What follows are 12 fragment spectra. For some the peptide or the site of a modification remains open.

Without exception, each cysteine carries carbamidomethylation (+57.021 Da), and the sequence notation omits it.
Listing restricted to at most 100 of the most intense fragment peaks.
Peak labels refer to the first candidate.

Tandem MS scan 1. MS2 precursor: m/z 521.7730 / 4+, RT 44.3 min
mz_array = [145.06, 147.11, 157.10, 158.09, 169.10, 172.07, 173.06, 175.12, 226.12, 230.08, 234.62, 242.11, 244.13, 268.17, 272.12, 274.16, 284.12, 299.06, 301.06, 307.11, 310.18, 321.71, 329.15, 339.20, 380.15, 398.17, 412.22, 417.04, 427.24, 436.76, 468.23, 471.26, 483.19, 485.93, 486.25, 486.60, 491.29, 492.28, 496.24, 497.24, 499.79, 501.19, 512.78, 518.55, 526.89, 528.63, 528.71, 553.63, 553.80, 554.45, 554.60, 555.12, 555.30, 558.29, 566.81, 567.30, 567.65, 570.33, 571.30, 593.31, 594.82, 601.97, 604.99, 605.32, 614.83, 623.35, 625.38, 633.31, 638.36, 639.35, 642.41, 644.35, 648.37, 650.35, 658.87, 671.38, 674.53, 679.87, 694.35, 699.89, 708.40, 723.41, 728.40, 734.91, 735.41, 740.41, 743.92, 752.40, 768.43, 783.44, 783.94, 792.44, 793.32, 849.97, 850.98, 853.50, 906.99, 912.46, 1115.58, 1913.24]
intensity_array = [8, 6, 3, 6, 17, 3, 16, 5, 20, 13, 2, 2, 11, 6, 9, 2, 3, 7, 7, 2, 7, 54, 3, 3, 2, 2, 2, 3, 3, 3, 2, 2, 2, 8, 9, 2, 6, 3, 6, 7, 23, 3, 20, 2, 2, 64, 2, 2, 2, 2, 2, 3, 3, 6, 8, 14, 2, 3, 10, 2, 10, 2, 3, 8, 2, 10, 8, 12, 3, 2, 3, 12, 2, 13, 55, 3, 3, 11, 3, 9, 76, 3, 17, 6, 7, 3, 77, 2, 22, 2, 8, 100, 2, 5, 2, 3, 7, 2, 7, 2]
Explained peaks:
147.11,y1 +K
310.18,y2 +Y
566.81,y8(2+)
623.35,y9(2+) +L
658.87,y10(2+) +A
708.40,y11(2+) +V
743.92,y12(2+) +A
792.44,y13(2+) +P
528.63,y13(3+)
849.97,y14(2+) +D
906.99,y16(2+) +GG
604.99,y16(3+)
173.06,b2 +DG
272.12,b3 +V
329.15,b4 +G
501.19,b6 +GD
1115.58,y8-17
558.29,y8-17(2+)
614.83,y9-17(2+)
650.35,y10-17(2+)
699.89,y11-17(2+)
734.91,y12-18(2+)
783.44,y13-18(2+)
783.94,y13-17(2+)
483.19,b6-18
145.06,a2
244.13,a3
157.10,internal GV
169.10,internal PA
230.08,internal GGD
268.17,internal PAV
284.12,internal DPA
339.20,internal PAVA
735.41,y12-18(2+) 13C
Potential peptides:
#1 DGVGGDPAVALPHRRFEYK 0.99
PTMs: none
Calculated mass: 2083.0599 Da
Mass error: +1.4 ppm
Protein: Protein ERGIC-53 (LMAN1, P49257)
Location: 31-49
Taxon: Homo sapiens

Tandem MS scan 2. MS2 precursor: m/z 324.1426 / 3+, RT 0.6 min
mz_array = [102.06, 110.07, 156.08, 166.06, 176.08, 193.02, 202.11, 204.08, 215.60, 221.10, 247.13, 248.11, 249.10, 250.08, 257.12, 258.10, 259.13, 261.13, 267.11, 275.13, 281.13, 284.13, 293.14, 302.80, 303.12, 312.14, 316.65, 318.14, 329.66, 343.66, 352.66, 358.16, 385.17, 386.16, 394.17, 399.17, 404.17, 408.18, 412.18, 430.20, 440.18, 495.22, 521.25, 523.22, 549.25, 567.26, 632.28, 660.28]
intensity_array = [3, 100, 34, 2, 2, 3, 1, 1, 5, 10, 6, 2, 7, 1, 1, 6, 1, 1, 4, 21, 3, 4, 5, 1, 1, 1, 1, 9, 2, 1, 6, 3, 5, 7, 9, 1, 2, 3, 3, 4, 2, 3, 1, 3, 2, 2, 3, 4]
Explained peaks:
156.08,y1 +H
293.14,y2 +H
430.20,y3 +H
215.60,y3(2+)
567.26,y4 +H
284.13,y4(2+)
352.66,y5(2+) +H
281.13,y6(3+) +H
267.11,b2 +EH
404.17,b3 +H
408.18,b6(2+) +HHH
275.13,y2-18
412.18,y3-18
549.25,y4-18
249.10,b2-18
386.16,b3-18
523.22,b4-18
660.28,b5-18
399.17,b6-18(2+)
102.06,a1
318.14,prec-18(3+)
110.07,imm(H)
Potential peptides:
#1 EHHHHHH 0.99
PTMs: none
Calculated mass: 969.4066 Da
Mass error: -0.7 ppm

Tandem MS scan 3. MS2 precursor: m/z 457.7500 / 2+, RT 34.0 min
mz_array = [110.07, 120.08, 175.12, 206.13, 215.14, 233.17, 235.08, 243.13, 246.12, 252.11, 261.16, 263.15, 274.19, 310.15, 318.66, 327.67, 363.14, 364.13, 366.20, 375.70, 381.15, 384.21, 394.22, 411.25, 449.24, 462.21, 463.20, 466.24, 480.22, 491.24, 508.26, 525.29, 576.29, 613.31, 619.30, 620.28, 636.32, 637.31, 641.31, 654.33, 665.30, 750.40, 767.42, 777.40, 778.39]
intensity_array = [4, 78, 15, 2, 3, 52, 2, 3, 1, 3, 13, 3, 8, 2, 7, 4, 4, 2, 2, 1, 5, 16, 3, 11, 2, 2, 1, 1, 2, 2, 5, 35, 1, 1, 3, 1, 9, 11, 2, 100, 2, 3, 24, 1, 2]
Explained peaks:
175.12,y1 +R
274.19,y2 +V
411.25,y3 +H
525.29,y4 +N
263.15,y4(2+)
654.33,y5 +E
327.67,y5(2+)
767.42,y6 +L
384.21,y6(2+)
261.16,b2 +FL
641.31,b5 +ENH
394.22,y3-17
508.26,y4-17
636.32,y5-18
637.31,y5-17
318.66,y5-18(2+)
375.70,y6-17(2+)
233.17,a2
613.31,a5
449.24,prec-17(2+)
215.14,internal LE-28
243.13,internal LE
252.11,internal NH
363.14,internal ENH-18
381.15,internal ENH
480.22,internal ENHV
110.07,imm(H)
120.08,imm(F)
Potential peptides:
#1 FLENHVR 0.90
PTMs: none
Calculated mass: 913.4770 Da
Mass error: +9.2 ppm
Protein: Cullin-2 (CUL2, Q13617)
Location: 64-70
Taxon: Homo sapiens

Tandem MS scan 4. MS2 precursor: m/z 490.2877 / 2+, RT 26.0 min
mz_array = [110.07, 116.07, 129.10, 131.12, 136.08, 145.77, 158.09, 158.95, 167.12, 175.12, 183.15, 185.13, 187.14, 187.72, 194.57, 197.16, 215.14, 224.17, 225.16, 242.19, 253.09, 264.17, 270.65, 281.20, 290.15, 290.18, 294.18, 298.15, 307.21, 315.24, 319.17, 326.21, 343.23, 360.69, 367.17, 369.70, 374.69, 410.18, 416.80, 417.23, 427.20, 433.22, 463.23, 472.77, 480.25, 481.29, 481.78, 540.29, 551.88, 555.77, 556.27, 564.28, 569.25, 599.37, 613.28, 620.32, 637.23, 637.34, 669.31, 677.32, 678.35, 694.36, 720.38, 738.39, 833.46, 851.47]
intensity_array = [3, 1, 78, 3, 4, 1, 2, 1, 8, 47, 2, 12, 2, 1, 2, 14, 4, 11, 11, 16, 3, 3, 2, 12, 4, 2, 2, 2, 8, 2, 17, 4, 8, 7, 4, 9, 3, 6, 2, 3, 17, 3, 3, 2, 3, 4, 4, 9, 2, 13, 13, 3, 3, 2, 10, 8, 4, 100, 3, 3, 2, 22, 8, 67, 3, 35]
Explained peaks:
175.12,y1 +R
290.15,y2 +D
427.20,y3 +H
540.29,y4 +I
270.65,y4(2+)
637.34,y5 +P
319.17,y5(2+)
738.39,y6 +T
369.70,y6(2+)
851.47,y7 +L
242.19,b2 +KL
343.23,b3 +T
158.09,y1-17
410.18,y3-17
620.32,y5-17
720.38,y6-18
360.69,y6-18(2+)
833.46,y7-18
417.23,y7-18(2+)
224.17,b2-18
225.16,b2-17
326.21,b3-17
315.24,a3
481.29,prec-18(2+)
481.78,prec-17(2+)
187.14,internal LT-28
215.14,internal LT
253.09,internal HD
463.23,internal PIHD
110.07,imm(H)
Potential peptides:
#1 KLTPIHDR 0.99
PTMs: none
Calculated mass: 978.5611 Da
Mass error: -0.2 ppm
Protein: Proteasome subunit beta type-6 (PSMB6, P28072)
Location: 67-74
Taxon: Homo sapiens

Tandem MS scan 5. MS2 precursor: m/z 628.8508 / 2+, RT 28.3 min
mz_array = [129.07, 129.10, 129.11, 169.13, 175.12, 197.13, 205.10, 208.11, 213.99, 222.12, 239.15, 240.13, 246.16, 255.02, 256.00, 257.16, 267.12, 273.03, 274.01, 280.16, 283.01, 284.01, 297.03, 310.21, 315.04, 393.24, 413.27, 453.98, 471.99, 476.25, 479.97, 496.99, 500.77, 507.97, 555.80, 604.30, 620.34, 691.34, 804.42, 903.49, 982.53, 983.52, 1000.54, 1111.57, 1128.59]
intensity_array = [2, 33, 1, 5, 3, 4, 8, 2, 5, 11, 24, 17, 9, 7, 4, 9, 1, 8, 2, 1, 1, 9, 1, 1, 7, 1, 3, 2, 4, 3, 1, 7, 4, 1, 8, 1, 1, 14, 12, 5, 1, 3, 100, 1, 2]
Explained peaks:
175.12,y1 +R
246.16,y2 +A
476.25,y4 +TE
604.30,y5 +Q
691.34,y6 +S
804.42,y7 +L
903.49,y8 +V
1000.54,y9 +P
500.77,y9(2+)
257.16,b2 +KQ
982.53,y9-18
983.52,y9-17
1111.57,y10-17
555.80,y10-18(2+)
239.15,b2-18
240.13,b2-17
620.34,prec-17(2+)
169.13,internal PV-28
197.13,internal PV
310.21,internal PVL
129.11,imm(R)
Potential peptides:
#1 KQPVLSQTEAR 0.99
PTMs: none
Calculated mass: 1255.6884 Da
Mass error: -1.1 ppm
Protein: Proteasome subunit beta type-4 (PSMB4, P28070)
Location: 201-211
Taxon: Homo sapiens

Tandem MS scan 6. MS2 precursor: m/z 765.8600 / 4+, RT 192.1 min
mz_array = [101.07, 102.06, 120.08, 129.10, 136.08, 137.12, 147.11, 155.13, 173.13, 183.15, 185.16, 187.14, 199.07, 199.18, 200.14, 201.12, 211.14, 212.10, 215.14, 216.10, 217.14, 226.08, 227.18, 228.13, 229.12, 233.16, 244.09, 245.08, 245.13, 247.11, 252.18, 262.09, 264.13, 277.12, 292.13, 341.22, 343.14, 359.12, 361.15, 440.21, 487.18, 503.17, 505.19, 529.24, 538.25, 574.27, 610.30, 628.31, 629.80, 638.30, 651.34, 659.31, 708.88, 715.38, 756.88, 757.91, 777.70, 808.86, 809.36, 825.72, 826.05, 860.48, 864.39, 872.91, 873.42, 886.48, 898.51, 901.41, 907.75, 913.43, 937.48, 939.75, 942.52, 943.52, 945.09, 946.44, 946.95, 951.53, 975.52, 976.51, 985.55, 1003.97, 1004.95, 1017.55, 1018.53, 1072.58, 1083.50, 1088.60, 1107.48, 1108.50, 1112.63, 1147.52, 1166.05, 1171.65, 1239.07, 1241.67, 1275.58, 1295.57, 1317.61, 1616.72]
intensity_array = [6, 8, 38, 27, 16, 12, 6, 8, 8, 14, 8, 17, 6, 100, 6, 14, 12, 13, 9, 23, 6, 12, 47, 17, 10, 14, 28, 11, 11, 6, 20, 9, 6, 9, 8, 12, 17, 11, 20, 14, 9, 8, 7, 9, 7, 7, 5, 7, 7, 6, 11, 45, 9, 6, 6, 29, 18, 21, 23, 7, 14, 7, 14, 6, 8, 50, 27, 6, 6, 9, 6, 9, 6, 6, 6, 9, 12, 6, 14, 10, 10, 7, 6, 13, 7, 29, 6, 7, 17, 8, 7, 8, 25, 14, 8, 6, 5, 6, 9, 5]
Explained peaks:
538.25,y4
651.34,y5 +I
913.43,y7 +FD
1147.52,y9 +PH
574.27,y9(2+)
638.30,y10(2+) +Q
1616.72,y13 +PED
808.86,y13(2+)
872.91,y14(2+) +K
946.44,y15(2+) +F
1003.97,y16(2+) +D
1166.05,y19(2+) +PNL
777.70,y19(3+)
825.72,y21(3+) +GS
1295.57,y22(2+) +D
945.09,y24(3+) +NE
227.18,b2 +IL
341.22,b3 +N
277.12,y2-18
629.80,y10-17(2+)
864.39,y14-17(2+)
1108.50,y18-18(2+)
809.36,b8-17
199.18,a2
359.12,internal NED
440.21,internal PNLD
715.38,internal PNLDFK
101.07,imm(Q)
102.06,imm(E)
120.08,imm(F)
826.05,y21(3+) 13C
873.42,y14(2+) 13C
Potential peptides:
#1 ILNEDGSPNLDFKPEDQPHFDIKDEF via the M+1 peak 0.65
#2 ILN(+0.98)EDGSPNLDFKPEDQPHFDIKDEF 0.15
#3 ILNEDGSPN(+0.98)LDFKPEDQPHFDIKDEF 0.05
Protein: Neudesin (NENF, Q9UMX5)
Location: 147-172
Taxon: Homo sapiens

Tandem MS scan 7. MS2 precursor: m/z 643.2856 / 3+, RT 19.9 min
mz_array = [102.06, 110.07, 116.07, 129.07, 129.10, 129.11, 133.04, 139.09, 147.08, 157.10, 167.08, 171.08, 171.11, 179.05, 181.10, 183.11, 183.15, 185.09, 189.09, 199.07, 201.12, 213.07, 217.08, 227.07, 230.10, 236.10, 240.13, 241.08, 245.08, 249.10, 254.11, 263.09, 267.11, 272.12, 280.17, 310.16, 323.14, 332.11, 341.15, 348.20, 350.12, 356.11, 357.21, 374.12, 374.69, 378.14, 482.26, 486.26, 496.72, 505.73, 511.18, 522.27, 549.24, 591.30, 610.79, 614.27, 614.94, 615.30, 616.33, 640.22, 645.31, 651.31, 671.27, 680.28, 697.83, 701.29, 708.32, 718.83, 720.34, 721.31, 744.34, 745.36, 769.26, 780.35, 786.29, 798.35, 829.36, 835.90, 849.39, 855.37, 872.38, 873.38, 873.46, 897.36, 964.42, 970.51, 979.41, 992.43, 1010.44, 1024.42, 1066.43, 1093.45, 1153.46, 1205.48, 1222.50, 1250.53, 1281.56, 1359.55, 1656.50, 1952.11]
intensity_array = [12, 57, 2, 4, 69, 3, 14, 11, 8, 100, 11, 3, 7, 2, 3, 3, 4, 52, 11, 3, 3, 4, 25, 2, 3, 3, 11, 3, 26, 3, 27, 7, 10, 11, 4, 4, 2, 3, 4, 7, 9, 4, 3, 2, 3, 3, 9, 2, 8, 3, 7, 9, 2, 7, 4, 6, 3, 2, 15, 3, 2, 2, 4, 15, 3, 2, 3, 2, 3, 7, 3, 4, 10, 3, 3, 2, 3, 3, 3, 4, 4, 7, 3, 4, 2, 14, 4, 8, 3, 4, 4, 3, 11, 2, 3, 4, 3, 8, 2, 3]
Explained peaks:
263.09,y2 +ED
350.12,y3 +S
591.30,y5 +KL
720.34,y6 +E
849.39,y7 +E
964.42,y8 +D
1093.45,y9 +E
1222.50,y10 +E
1359.55,y11 +H
680.28,y11(2+)
872.38,y15(2+)
614.27,y16(3+) +P
185.09,b2 +SP
272.12,b3 +S
245.08,y2-18
332.11,y3-18
1205.48,y10-17
671.27,y11-18(2+)
167.08,b2-18
254.11,b3-18
341.15,b4-18
157.10,a2
183.11,internal LS-18
189.09,internal SE-28
199.07,internal SE-18
201.12,internal LS
217.08,internal SE
249.10,internal HE-18
267.11,internal HE
348.20,internal PIH
356.11,internal EED-18
374.12,internal EED
482.26,internal PSSPI
511.18,internal HEED
721.31,internal PIHEED
102.06,imm(E)
110.07,imm(H)
Potential peptides:
#1 SPSSPIHEEDEEKLSED 0.99
PTMs: none
Calculated mass: 1926.8331 Da
Mass error: +1.0 ppm
Protein: E3 ubiquitin-protein ligase MGRN1 (MGRN1, O60291)
Location: 457-473
Taxon: Homo sapiens

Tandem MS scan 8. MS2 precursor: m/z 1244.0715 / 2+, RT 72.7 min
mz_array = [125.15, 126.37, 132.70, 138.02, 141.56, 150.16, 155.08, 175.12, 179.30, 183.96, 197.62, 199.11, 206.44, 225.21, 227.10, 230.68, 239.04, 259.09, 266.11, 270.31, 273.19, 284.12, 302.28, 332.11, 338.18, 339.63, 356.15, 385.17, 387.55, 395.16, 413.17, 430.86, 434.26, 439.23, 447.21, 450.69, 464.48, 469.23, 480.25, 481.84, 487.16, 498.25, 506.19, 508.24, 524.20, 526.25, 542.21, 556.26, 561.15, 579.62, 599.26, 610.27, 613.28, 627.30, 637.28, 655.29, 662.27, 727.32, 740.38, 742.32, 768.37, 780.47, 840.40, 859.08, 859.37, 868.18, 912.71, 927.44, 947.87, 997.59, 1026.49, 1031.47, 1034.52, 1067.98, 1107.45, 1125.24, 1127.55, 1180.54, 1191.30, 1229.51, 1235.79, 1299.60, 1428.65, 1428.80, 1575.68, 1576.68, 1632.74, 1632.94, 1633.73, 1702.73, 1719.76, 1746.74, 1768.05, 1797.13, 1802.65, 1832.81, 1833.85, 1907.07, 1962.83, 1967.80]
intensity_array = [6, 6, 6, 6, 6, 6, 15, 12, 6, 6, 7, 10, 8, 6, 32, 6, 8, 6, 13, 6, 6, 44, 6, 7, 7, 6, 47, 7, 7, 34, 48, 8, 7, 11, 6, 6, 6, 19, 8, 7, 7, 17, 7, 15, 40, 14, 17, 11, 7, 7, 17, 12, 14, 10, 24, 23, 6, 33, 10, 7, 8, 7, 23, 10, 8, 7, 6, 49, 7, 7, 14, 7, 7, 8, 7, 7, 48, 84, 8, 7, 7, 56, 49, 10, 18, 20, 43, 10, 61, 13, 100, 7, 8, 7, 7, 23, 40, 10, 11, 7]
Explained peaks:
175.12,y1 +R
338.18,y2 +Y
439.23,y3 +T
599.26,y4 +C
727.32,y5 +Q
840.40,y6 +L
927.44,y7 +S
1026.49,y8 +V
1127.55,y9 +T
1299.60,y11 +GD
1428.65,y12 +E
1575.68,y13 +F
1632.74,y14 +G
1719.76,y15 +S
526.25,b5
655.29,b6 +E
768.37,b7 +I
1702.73,y15-17
508.24,b5-18
637.28,b6-18
498.25,a5
627.30,a6
740.38,a7
266.11,internal EGP-18
284.12,internal EGP
356.15,internal PEE
413.17,internal EGPE
469.23,internal PEEI
556.26,internal PEEIS
613.28,internal PEEISG
1576.68,y13 13C
1633.73,y14 13C
Potential peptides:
#1 LEGPEEISGFEGDTVSLQCTYR 0.99
PTMs: only the fixed ones
Calculated mass: 2486.1271 Da
Mass error: +0.5 ppm
Protein: CMRF35-like molecule 9 (CD300LG, Q6UXG3)
Location: 19-40
Taxon: Homo sapiens

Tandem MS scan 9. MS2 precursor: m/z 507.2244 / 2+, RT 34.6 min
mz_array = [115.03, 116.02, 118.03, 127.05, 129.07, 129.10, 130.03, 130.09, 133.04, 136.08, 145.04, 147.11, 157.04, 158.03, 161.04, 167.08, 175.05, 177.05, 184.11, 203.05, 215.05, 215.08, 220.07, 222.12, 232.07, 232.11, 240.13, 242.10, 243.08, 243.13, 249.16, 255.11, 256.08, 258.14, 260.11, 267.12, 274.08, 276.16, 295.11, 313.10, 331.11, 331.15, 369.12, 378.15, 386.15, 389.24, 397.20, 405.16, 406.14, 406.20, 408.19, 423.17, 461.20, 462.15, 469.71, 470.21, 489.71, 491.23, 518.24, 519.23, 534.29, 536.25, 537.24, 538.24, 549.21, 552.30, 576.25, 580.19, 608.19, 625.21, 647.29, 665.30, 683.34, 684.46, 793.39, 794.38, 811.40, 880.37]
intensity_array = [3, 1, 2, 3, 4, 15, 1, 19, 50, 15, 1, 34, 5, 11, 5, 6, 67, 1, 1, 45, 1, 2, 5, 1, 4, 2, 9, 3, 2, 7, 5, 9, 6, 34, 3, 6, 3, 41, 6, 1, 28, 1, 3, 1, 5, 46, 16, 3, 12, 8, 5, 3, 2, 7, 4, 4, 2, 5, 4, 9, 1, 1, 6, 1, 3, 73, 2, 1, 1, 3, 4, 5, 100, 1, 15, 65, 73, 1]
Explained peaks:
147.11,y1 +K
276.16,y2 +E
389.24,y3 +L
552.30,y4 +Y
683.34,y5 +M
811.40,y6 +Q
203.05,b1 +(+42.01)-C
331.11,b2 +Q
462.15,b3 +M
625.21,b4 +Y
129.10,y1-18
130.09,y1-17
258.14,y2-18
534.29,y4-18
793.39,y6-18
794.38,y6-17
397.20,y6-18(2+)
313.10,b2-18
608.19,b4-17
175.05,a1
232.11,internal QM-28
243.13,internal LE
260.11,internal QM
267.12,internal MY-28
295.11,internal MY
406.20,internal YLE
408.19,internal MYL
423.17,internal QMY
536.25,internal QMYL
537.24,internal MYLE
133.04,imm(C(cam))
136.08,imm(Y)
Potential peptides:
#1 (+42.01)-CQMYLEK 0.99
PTMs: acetylation on the N-terminus
Calculated mass: 1012.4358 Da
Mass error: -1.5 ppm
Protein: Glutamyl aminopeptidase (ENPEP, Q07075)
Location: 502-508
Taxon: Homo sapiens

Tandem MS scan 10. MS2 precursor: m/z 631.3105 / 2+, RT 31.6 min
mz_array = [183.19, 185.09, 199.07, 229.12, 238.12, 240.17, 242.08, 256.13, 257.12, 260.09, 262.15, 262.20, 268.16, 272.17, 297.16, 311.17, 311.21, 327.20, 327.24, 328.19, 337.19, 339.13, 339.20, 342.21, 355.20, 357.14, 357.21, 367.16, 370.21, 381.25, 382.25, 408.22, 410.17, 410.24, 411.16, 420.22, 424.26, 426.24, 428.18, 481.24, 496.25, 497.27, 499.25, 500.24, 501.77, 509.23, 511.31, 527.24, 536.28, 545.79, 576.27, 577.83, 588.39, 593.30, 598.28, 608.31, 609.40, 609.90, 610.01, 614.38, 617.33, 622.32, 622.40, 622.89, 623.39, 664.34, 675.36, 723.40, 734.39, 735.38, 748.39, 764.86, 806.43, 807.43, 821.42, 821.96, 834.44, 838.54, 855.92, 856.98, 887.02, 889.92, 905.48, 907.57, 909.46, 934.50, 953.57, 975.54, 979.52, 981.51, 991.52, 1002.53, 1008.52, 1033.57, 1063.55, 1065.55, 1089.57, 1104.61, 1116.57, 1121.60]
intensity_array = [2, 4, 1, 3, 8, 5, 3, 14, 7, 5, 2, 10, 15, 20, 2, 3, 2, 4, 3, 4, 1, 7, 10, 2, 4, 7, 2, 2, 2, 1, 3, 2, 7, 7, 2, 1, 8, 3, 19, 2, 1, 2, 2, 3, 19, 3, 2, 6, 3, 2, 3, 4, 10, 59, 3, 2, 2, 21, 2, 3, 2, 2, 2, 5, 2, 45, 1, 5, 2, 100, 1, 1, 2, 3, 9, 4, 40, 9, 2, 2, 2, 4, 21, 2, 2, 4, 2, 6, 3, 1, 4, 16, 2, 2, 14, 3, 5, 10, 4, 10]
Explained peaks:
262.15,y2 +SR
496.25,y4 +AY
593.30,y5 +P
664.34,y6 +A
735.38,y7 +A
834.44,y8 +V
905.48,y9 +A
1002.53,y10 +P
501.77,y10(2+)
1089.57,y11 +S
260.09,b2 +(+43.01)-ES
357.14,b3 +P
428.18,b4 +A
527.24,b5 +V
598.28,b6 +A
576.27,y5-17
536.28,y11-18(2+)
242.08,b2-18
339.13,b3-18
410.17,b4-18
185.09,internal SP
238.12,internal SPA-18
256.13,internal SPA
268.16,internal PAV
311.17,internal AAPA
339.20,internal PAVA
355.20,internal SPAV
410.24,internal PAVAA
Potential peptides:
#1 (+43.01)-ESPAVAAPAYSR 0.99
PTMs: carbamylation on the N-terminus
Calculated mass: 1260.6099 Da
Mass error: -2.7 ppm
Protein: Heat shock protein beta-1 (HSPB1, P04792)
Location: 64-75
Taxon: Homo sapiens

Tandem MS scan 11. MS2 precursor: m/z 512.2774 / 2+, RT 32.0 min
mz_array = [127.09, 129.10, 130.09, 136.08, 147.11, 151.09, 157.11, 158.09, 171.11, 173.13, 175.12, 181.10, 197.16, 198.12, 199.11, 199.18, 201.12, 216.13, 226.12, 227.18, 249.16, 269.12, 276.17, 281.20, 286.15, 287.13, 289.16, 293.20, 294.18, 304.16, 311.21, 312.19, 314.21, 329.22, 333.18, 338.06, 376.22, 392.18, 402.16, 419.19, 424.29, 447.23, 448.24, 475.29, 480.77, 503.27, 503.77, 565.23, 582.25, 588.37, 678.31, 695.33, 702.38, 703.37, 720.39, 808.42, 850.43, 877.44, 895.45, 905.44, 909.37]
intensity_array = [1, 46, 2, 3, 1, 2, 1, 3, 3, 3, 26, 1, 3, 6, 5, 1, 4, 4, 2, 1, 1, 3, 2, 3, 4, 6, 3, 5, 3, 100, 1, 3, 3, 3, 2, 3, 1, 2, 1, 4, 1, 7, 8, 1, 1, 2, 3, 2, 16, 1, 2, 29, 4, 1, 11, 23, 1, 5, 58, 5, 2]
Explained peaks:
175.12,y1 +R
304.16,y2 +E
419.19,y3 +D
582.25,y4 +Y
695.33,y5 +L
808.42,y6 +I
895.45,y7 +S
216.13,b2 +KS
329.22,b3 +I
720.39,b6 +LYD
157.11,y1-18
158.09,y1-17
286.15,y2-18
287.13,y2-17
402.16,y3-17
565.23,y4-17
678.31,y5-17
877.44,y7-18
198.12,b2-18
199.11,b2-17
311.21,b3-18
312.19,b3-17
424.29,b4-18
294.18,b5-18(2+)
702.38,b6-18
703.37,b6-17
503.27,prec-18(2+)
173.13,internal SI-28
199.18,internal IL-28
201.12,internal SI
227.18,internal IL
314.21,internal SIL
392.18,internal LYD
136.08,imm(Y)
Potential peptides:
#1 KSILYDER 0.99
PTMs: none
Calculated mass: 1022.5397 Da
Mass error: +0.6 ppm
Protein: Proteasome subunit alpha type-2 (PSMA2, P25787)
Location: 53-60
Taxon: Homo sapiens

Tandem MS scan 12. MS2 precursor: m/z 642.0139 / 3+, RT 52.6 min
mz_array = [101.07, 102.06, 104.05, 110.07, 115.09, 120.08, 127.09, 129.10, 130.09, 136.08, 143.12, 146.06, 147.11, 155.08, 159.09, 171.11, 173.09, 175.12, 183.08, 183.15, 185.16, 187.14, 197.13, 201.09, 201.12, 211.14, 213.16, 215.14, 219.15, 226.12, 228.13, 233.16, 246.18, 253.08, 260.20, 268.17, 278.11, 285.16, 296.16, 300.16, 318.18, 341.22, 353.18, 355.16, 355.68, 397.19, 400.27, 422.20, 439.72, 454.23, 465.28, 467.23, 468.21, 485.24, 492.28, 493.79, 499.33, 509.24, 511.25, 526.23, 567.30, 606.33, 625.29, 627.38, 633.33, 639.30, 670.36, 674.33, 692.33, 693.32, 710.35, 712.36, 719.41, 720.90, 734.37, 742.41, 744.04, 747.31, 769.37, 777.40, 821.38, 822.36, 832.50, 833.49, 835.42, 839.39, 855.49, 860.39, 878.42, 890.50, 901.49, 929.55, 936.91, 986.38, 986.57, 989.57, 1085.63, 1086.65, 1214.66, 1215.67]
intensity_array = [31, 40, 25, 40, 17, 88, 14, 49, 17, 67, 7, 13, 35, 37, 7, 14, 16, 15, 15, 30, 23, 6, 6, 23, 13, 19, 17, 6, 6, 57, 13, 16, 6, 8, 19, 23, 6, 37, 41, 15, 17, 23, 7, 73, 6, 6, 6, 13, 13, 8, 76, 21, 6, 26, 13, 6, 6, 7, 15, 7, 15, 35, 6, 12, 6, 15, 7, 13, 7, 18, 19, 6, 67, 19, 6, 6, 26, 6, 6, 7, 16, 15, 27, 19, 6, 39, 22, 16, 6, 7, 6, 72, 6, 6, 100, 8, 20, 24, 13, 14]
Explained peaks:
147.11,y1 +K
260.20,y2 +I
492.28,y4 +TM
606.33,y5 +N
719.41,y6 +L
832.50,y7 +L
929.55,y8 +P
465.28,y8(2+)
986.57,y9 +G
493.79,y9(2+)
1085.63,y10 +V
201.09,b2 +EA
485.24,b5 +LGN
710.35,b7 +PQ
839.39,b8 +E
129.10,y1-18
130.09,y1-17
183.08,b2-18
296.16,b3-18
353.18,b4-18
467.23,b5-18
468.21,b5-17
692.33,b7-18
693.32,b7-17
821.38,b8-18
822.36,b8-17
102.06,a1
173.09,a2
127.09,internal GP-28
143.12,internal LG-28
155.08,internal GP
171.11,internal LG
183.15,internal PL-28
211.14,internal PL
226.12,internal PQ
228.13,internal LN
268.17,internal GPL
285.16,internal LGN
341.22,internal LLN
355.16,internal PQE
454.23,internal PQEV
511.25,internal PQEVG
670.36,internal PLLNTM
101.07,imm(Q)
104.05,imm(M)
Potential peptides:
#1 EALGNPQEVGPLLNTMIK 0.99
PTMs: none
Calculated mass: 1923.0135 Da
Mass error: +3.3 ppm
Protein: Hypoxia-inducible factor 1-alpha inhibitor (HIF1AN, Q9NWT6)
Location: 328-345
Taxon: Homo sapiens

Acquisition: This one is from Homo sapiens. Ion dissociation was performed by HCD.